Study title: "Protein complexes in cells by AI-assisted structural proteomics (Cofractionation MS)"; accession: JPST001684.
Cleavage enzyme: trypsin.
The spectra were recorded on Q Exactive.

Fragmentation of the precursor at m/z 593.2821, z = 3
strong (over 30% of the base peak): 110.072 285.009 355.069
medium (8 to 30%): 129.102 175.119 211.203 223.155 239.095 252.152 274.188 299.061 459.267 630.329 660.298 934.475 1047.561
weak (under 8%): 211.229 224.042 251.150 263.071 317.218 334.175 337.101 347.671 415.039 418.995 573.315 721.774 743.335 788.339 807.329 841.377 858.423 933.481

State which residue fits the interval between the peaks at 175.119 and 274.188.
The gap comes to 99.069. The residue that fits is valine (V), residue mass 99.068.

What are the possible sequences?
KGEMVDM(+15.99)INNGNGQVR, very likely, 90%; else KGEM(+15.99)VDMINNGNGQVR, long shot, 5%
These differ only in where the modification sits.

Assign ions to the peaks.
y1 175.119 | y2 274.188 | y4 459.267 | y5 573.315 | y6 630.329 | b6 660.298 | b7-CH4SO 743.335 | y14-NH3^2+ 788.339 | b7 807.329 | y8-NH3 841.377 | y8 858.423

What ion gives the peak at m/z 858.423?
The peak at m/z 858.423 belongs to y8, i.e. the last 8 residues (NNGNGQVR), charge 1+.

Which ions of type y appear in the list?
y1, y2, y4, y5, y6 and y8.

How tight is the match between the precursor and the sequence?
The error is -0.1 ppm relative to the theoretical m/z of 593.2822.

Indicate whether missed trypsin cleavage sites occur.
The number of missed sites is 1: after K1.